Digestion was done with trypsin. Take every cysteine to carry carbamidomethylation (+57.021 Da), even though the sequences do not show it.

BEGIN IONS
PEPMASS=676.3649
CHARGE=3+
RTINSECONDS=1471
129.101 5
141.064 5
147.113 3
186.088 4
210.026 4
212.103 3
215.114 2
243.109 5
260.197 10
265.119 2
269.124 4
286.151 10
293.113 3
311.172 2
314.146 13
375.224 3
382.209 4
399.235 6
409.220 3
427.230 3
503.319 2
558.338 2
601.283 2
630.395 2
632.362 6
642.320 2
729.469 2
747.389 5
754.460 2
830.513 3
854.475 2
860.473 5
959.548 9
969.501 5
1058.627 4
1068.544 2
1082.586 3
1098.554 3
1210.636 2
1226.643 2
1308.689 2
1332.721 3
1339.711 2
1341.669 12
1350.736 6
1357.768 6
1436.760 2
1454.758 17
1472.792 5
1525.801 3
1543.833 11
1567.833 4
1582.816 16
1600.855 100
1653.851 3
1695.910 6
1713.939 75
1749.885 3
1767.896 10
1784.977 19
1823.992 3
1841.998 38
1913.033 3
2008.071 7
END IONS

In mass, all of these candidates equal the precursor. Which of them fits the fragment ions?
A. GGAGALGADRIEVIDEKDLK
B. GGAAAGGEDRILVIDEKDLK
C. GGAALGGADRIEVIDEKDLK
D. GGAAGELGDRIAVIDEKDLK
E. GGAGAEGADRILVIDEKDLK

Option A. b and y ion matches: 22 for A, 13 for B, 18 for C, 15 for D and 17 for E.

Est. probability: 99%
Labelled peaks:
- 1600.855: y14+
- 1713.939: y15+
- 1841.998: y17+
- 1784.977: y16+
- 314.146: b5+
- 1543.833: y13+
- 260.197: y2+
- 1767.896: b18+
- 286.151: a5+
- 959.548: y8+
- 399.235: a6+
- 632.362: y5+
- 1357.768: y11+
- 1472.792: y12+
- 243.109: b4+
- 860.473: y7+
- 129.101: y1-H2O+
- 747.389: y6+
- 186.088: b3+
- 375.224: y3+
- 427.230: b6+
- 1913.033: y18+
- 1823.992: y17-H2O+
- 1749.885: b18-H2O+
- 409.220: b6-H2O+
- 147.113: y1+
- 215.114: a4+
- 1068.544: b12+
- 503.319: y4+